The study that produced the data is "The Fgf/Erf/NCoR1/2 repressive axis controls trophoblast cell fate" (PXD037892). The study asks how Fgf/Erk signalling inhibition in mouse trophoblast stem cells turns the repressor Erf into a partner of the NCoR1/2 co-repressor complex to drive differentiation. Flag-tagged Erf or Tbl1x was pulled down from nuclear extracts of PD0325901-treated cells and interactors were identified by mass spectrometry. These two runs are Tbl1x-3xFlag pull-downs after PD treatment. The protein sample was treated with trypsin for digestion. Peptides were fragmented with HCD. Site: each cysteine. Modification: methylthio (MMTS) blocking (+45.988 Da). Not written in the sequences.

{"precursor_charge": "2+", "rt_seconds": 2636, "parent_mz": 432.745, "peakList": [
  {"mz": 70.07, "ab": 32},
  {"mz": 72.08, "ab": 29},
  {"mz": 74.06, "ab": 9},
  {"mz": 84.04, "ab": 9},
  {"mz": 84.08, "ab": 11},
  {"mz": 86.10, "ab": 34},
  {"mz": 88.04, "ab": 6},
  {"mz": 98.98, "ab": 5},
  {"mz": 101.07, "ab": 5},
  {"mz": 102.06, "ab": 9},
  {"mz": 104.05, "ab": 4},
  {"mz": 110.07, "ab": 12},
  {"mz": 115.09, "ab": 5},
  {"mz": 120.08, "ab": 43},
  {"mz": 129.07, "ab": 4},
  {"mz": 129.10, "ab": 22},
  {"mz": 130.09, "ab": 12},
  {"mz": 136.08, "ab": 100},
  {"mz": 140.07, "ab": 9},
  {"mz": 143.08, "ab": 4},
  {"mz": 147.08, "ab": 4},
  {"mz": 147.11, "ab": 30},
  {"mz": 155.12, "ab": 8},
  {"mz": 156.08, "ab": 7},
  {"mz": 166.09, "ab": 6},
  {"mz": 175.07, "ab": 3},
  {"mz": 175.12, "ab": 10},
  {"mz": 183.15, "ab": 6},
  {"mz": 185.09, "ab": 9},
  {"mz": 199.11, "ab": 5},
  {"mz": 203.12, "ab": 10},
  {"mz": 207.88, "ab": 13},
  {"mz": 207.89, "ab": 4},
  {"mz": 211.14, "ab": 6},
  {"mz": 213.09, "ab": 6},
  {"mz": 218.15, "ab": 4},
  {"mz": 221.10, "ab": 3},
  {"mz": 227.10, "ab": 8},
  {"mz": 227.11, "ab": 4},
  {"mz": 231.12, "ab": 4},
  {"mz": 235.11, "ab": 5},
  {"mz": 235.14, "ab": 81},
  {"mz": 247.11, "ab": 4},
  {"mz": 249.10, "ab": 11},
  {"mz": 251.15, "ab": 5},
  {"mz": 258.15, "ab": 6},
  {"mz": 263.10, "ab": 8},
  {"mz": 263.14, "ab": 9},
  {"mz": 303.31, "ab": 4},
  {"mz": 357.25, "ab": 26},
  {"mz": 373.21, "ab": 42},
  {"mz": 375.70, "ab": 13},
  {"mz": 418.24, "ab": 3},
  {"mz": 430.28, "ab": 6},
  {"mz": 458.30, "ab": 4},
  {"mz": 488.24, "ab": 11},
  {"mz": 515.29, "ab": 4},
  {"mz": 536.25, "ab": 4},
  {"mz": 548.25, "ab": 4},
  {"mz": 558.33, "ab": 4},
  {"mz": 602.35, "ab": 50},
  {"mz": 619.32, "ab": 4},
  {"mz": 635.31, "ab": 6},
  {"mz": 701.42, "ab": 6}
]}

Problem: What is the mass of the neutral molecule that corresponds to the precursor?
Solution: A neutral mass of 863.475 Da follows from (m/z − 1.00728) × 2.

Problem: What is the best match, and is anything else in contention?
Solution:
1. YVGSTPLK | very likely

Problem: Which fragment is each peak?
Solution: {"y1": 147.11, "y3": 357.25, "y4": 458.30, "y6": 602.35, "y7": 701.42, "b2": 263.14, "y1-H2O": 129.10, "y1-NH3": 130.09, "a2": 235.14, "internal PL-CO": 183.15, "internal TP": 199.11, "internal PL": 211.14, "immonium P": 70.07, "immonium V": 72.08, "immonium T": 74.06, "immonium K-NH3": 84.08, "immonium L/I": 86.10, "immonium Y": 136.08}

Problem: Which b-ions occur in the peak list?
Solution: b2.

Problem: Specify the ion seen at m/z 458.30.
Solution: m/z 458.30: y4, the last 4 residues (TPLK), charge 1+.

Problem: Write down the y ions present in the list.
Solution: y1, y3, y4, y6 and y7.

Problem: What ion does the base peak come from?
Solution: mz=136.08; ion=immonium Y; description=the immonium ion of tyrosine